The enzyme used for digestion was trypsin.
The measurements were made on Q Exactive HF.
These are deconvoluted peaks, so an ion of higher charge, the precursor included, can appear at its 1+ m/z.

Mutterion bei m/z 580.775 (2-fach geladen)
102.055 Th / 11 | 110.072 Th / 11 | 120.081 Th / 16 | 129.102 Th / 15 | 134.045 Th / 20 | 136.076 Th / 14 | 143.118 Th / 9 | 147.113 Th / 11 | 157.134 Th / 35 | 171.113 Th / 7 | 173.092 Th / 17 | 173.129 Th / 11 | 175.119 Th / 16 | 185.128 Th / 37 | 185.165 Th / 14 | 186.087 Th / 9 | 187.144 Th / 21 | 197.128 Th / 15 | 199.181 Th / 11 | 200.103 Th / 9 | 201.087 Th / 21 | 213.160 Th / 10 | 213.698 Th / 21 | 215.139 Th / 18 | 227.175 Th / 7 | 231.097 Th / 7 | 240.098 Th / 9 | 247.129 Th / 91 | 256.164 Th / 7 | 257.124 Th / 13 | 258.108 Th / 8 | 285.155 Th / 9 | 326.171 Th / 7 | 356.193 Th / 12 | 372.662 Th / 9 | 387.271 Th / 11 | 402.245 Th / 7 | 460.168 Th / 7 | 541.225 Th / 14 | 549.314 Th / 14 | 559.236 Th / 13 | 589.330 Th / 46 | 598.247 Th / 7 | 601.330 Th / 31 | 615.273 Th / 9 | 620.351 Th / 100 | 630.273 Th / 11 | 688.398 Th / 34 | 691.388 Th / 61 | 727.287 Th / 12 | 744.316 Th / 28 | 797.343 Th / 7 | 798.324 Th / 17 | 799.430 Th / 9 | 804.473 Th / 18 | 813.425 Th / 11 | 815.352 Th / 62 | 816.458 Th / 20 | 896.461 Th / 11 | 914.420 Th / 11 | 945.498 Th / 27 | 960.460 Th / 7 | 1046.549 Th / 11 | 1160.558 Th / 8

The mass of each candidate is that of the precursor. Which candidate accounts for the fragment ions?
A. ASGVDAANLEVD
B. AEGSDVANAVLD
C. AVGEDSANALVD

Which one? B, AEGSDVANAVLD. A count of matched b and y ions gives 1 for A, 11 for B and 6 for C.

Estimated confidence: almost certain
Fragment matches:
102.055	imm E
134.045	y1
173.092	a2
201.087	b2
240.098	b3-H2O
247.129	y2
257.124	int ANA
258.108	b3
285.155	int VAN
356.193	int VANA
460.168	b5
541.225	b6-H2O
559.236	b6
630.273	b7
727.287	b8-NH3
744.316	b8
797.343	b9-H2O
798.324	b9-NH3
815.352	b9
914.420	b10
960.460	y10